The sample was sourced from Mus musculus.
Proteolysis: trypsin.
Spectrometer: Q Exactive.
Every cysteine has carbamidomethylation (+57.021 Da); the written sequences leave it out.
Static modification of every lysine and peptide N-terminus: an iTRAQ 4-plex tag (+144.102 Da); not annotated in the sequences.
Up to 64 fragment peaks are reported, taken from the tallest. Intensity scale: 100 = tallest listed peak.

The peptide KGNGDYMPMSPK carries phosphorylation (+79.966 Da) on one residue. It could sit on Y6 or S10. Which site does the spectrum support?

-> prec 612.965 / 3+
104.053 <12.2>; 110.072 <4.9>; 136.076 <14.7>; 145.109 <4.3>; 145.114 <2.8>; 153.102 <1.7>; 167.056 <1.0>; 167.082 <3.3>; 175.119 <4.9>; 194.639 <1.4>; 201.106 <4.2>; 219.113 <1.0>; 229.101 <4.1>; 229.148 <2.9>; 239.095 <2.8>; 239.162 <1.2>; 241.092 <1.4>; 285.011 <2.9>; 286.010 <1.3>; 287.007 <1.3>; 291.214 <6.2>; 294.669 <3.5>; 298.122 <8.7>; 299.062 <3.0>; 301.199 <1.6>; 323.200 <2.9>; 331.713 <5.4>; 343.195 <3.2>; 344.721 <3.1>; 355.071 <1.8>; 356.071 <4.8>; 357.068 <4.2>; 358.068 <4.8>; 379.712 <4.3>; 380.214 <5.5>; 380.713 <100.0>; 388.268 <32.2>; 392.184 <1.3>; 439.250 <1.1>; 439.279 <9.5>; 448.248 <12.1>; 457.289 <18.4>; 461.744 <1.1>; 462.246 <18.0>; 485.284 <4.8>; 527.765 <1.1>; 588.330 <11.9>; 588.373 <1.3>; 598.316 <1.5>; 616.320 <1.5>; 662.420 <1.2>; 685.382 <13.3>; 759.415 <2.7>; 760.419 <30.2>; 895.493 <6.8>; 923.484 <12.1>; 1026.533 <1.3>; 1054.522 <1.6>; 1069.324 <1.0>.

site: S10 | peptide: KGNGDYMPMS(ph)PK. Ion(s) b6++ at 462.246, b6 at 923.484 and b7 at 1054.522: match for S10, no match for Y6.

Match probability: 0.99
Assigned peaks: imm M (104.05), imm Y (136.08), tag ion (145.11), y2++ (194.64), int MP-CO (201.11), int MP (229.10), y3-H3PO4++ (229.15), y1 (291.21), y4-H3PO4++ (294.67), b4++ (323.20), y5-H3PO4++ (343.20), b5++ (380.71), y2 (388.27), y5++ (392.18), y3-H3PO4 (457.29), b6++ (462.25), b7++ (527.77), y4-H3PO4 (588.33), b3 (588.37), y5-H3PO4 (685.38), b5 (760.42), a6 (895.49), b6 (923.48), a7 (1026.53), b7 (1054.52)